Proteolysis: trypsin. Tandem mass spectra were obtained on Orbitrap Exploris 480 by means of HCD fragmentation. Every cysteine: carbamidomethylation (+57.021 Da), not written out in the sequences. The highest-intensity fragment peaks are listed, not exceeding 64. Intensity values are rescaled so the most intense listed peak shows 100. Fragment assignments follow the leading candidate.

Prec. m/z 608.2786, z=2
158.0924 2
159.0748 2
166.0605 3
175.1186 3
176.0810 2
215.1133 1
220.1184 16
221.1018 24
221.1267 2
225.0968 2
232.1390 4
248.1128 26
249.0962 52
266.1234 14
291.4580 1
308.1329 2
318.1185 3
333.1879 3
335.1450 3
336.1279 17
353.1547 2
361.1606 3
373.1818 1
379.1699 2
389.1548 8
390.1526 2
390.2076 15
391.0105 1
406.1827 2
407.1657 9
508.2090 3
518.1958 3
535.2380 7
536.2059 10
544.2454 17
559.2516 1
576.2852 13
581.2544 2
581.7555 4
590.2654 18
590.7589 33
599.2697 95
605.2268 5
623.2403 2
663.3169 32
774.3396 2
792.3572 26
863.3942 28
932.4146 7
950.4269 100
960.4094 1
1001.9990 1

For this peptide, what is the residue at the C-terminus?
Arginine, i.e. R.

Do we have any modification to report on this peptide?
No modifications to list.

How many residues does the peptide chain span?
Residues: 11.

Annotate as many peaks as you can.
y1 = 175.1186 | y2 = 232.1390 | y3 = 333.1879 | y4 = 390.2076 | y5 = 576.2852 | y6 = 663.3169 | y7 = 792.3572 | y8 = 863.3942 | y9 = 950.4269 | y10 2+ = 544.2454 | b2 = 266.1234 | b3 = 353.1547 | y1-NH3 = 158.0924 | y2-NH3 = 215.1133 | y4-NH3 = 373.1818 | y9-H2O = 932.4146 | y10-H2O 2+ = 535.2380 | b2-H2O = 248.1128 | b2-NH3 = 249.0962 | b3-H2O = 335.1450 | b3-NH3 = 336.1279 | b4-H2O = 406.1827 | b4-NH3 = 407.1657 | b5-NH3 = 536.2059 | b6-NH3 = 623.2403 | parent-H2O 2+ = 599.2697 | SA internal = 159.0748 | HS internal = 225.0968

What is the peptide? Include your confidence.
QHSAESWGTGR, probability 99%

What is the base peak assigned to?
The m/z 950.4269 peak is y9, meaning the last 9 residues (SAESWGTGR), charge 1+.

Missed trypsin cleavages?
No missed cleavages.

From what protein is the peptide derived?
Large ribosomal subunit protein uL4 (rpl-4, O02056), residues 60 to 70.